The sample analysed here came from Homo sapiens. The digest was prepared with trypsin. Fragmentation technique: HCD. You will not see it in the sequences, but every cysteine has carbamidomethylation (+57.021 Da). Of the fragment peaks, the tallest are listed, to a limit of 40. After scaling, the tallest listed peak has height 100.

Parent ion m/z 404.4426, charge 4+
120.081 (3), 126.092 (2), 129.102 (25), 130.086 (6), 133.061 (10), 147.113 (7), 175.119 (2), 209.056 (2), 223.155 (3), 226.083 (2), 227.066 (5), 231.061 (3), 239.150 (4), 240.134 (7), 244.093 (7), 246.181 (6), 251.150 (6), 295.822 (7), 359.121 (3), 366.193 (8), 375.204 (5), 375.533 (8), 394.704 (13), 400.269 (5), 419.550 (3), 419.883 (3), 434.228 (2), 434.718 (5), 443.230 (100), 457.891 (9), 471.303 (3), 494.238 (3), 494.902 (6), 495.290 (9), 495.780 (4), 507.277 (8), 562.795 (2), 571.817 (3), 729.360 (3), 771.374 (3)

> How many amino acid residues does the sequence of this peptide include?
14 residues in total.

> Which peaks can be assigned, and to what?
y1 +R 175.119, y6++ 366.193, y7++ +G 394.704, y8++ +P 443.230, y8+++ 295.822, y9++ +K 507.277, y11+++ +DQ 419.550, y12+++ +D 457.891, b2 +DQ 244.093, b3 +D 359.121, y7-NH3 771.374, y8-H2O++ 434.228, y8-NH3++ 434.718, y10-NH3++ 562.795, b2-H2O 226.083, b2-NH3 227.066, int DD 231.061, y11+++ M+1 419.883

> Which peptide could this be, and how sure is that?
DQDDQKPGPSERSR 99%

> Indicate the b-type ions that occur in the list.
b2 and b3.

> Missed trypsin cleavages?
1, C-terminal to R12.

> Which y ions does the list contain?
y1, y6, y7, y8, y9, y11 and y12.

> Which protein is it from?
Scaffold attachment factor B1 (SAFB, Q15424), residues 538 to 551.